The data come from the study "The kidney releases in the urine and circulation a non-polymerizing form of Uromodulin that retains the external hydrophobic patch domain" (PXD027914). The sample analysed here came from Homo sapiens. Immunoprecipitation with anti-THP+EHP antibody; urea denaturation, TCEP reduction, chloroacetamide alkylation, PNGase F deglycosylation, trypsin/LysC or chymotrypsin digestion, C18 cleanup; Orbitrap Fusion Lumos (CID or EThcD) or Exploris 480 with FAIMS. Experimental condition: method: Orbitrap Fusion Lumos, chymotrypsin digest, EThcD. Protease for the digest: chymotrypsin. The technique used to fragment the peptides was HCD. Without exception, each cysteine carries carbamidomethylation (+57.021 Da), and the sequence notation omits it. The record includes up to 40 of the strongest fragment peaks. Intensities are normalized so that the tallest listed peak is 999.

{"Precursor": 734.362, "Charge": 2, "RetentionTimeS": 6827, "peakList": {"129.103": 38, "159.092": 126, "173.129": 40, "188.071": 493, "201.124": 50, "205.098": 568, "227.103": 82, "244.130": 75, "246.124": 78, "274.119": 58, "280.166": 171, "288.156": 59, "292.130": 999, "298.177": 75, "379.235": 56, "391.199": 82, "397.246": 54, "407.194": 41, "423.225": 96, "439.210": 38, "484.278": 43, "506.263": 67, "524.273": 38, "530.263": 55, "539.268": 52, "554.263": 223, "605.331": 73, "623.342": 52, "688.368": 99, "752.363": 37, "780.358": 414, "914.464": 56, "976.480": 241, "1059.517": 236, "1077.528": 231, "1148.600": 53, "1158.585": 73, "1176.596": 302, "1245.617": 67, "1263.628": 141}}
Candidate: KDYFPEPVTVSW (confident, 99%)
Modifications: none
Chemical formula: C71H98N14O20
Bond coverage: 9 of 11
Observed mass: 1466.709 Da
Order not shown by the fragments: K1-D2, P5-E6
Peaks accounted for: 292.130 = y2 | 205.098 = y1 | 780.358 = b6 | 1176.596 = b10 | 976.480 = b8 | 1059.517 = b9-18 | 1077.528 = b9 | 554.263 = b4 | 280.166 = internal PVT-18 | 1263.628 = b11 | 159.092 = imm(W) | 688.368 = y6 | 423.225 = internal PEPV | 227.103 = b2-17 | 391.199 = y3 | 298.177 = internal PVT | 244.130 = b2 | 1158.585 = b10-18 | 1245.617 = b11-18 | 288.156 = internal TVS | 274.119 = y2-18 | 914.464 = y8 | 530.263 = b9-18(2+) | 397.246 = internal PVTV | 1148.600 = a10 | 623.342 = internal PEPVTV | 539.268 = b9(2+) | 201.124 = internal VT | 484.278 = internal PVTVS | 407.194 = b3 | 173.129 = internal VT-28 | 524.273 = internal PEPVT | 439.210 = b7(2+) | 752.363 = a6